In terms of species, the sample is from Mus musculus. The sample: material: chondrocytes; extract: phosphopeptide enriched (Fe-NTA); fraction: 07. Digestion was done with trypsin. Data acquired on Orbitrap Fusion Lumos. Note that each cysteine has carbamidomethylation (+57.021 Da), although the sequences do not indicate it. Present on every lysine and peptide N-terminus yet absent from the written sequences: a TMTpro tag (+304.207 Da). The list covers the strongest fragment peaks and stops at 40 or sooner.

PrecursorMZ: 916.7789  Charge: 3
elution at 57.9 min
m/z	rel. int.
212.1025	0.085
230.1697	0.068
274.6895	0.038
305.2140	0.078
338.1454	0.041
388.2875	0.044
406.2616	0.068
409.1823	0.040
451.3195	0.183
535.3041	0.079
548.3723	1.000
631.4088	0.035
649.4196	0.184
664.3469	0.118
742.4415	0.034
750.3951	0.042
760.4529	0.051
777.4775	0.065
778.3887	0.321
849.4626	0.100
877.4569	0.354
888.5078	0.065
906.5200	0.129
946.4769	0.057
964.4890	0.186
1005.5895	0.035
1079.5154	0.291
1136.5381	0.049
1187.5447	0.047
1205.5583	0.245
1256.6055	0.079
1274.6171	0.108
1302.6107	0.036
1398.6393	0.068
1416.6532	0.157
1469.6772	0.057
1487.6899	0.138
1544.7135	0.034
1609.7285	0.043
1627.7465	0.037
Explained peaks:
y(1) +K	451.3195
y(2) +P	548.3723
y(2)^2	274.6895
y(3) +T	649.4196
y(4) +Q	777.4775
y(5) +E	906.5200
y(6) +V	1005.5895
b(1) +T	406.2616
b(2) +E	535.3041
b(3) +E	664.3469
b(4) +N	778.3887
b(5) +V	877.4569
b(6) +S	964.4890
b(7) +D	1079.5154
b(8) +G	1136.5381
y(3)-18	631.4088
y(4)-17	760.4529
y(5)-18	888.5078
b(6)-18	946.4769
b(9)-98	1205.5583
b(10)-98	1302.6107
b(11)-98	1416.6532
b(12)-98	1487.6899
b(13)-98	1544.7135
a(4)	750.3951
a(5)	849.4626
int. PN	212.1025
cleaved tag	305.2140
Call: TEENVSDGS(+79.97)PNAGTVEQTPK, almost certain, 99%
Mass error: +0.0 ppm | Intensity explained: 86% | Cleavages seen: 14 of 19 | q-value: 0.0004 | From protein: Cyclin-dependent kinase inhibitor 1B (Cdkn1b, P46414) | Protein positions: 170-189 | Taxon: Mus musculus | Precursor neutral mass: 2747.315 Da | Order not fixed by the main ion series: S9-T14